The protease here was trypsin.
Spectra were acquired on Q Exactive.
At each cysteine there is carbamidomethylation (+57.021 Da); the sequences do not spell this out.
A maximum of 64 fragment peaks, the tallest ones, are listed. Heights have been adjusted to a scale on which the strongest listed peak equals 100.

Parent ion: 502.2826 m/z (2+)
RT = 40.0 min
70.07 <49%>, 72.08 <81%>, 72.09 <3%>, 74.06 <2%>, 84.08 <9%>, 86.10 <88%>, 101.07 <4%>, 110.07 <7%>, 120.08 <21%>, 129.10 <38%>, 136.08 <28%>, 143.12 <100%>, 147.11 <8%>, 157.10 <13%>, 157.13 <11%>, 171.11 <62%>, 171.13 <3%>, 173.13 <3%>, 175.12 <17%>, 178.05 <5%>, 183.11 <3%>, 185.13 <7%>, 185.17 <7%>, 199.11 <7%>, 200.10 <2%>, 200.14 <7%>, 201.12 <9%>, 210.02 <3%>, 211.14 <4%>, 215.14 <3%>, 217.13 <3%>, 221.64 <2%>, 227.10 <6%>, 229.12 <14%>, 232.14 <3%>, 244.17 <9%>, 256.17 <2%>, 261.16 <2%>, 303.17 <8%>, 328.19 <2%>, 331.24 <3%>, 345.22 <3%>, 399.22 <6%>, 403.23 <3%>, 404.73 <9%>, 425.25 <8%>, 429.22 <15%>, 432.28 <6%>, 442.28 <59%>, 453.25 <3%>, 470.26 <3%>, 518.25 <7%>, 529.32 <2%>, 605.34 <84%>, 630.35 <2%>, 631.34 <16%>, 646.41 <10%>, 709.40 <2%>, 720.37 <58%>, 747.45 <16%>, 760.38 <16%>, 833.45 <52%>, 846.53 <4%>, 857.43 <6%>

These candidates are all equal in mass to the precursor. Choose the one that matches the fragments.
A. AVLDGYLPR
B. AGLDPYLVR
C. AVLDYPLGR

C. How many b and y ions match? 7 for A, 1 for B and 11 for C.

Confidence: 99%
Ions assigned: 70.07 is imm P | 72.08 is imm V | 86.10 is imm L/I | 136.08 is imm Y | 143.12 is a2 | 171.11 is b2 | 175.12 is y1 | 201.12 is LD-28 internal | 211.14 is PL internal | 221.64 is y4^2+ | 229.12 is LD internal | 232.14 is y2 | 303.17 is y5^2+ | 328.19 is VLD internal | 345.22 is y3 | 399.22 is b4 | 425.25 is y4-17 | 442.28 is y4 | 605.34 is y5 | 720.37 is y6 | 833.45 is y7
Likely co-fragmented peptide: GVVTTITALK/2 at m/z 501.81, with 147.11 is y1 | 157.10 is b2 | 256.17 is b3 | 331.24 is y3 | 432.28 is y4 | 646.41 is y6 | 747.45 is y7 | 846.53 is y8